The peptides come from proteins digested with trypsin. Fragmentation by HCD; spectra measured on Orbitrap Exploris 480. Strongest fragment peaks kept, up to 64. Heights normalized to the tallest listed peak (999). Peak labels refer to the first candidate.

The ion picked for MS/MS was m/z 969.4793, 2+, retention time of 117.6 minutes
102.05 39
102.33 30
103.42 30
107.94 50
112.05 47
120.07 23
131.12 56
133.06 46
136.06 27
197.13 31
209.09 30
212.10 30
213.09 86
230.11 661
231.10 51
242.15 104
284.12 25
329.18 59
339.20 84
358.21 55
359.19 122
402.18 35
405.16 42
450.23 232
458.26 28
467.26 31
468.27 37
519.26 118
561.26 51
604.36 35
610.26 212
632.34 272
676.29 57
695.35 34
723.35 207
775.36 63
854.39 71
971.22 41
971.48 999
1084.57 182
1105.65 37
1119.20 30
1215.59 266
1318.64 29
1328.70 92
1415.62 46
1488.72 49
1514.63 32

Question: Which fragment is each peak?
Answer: 561.26 y4; 676.29 y5; 775.36 y6; 971.48 y8; 1084.57 y9; 1215.59 y10; 1328.70 y11; 1488.72 y12; 209.09 b2; 450.23 b4; 610.26 b5; 723.35 b6; 854.39 b7; 197.13 PV internal; 242.15 LQ internal; 339.20 PLQ internal; 402.18 LQC[+57.0215] internal; 405.16 C[+57.0215]IM internal; 102.05 imm(E)

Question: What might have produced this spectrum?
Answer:
- [-17.0265]-QPLQC[+57.0215]IMIPVVDEEQR, probability 0.99

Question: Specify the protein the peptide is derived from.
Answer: Isoleucine--tRNA ligase (ileS, A0A6N2TT18, Bacteroides intestinalis), residues 924 to 939.

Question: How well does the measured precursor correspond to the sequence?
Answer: Calculation gives m/z 969.4766, hence an error of +2.8 ppm.

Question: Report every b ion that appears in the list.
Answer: b2, b4, b5, b6 and b7.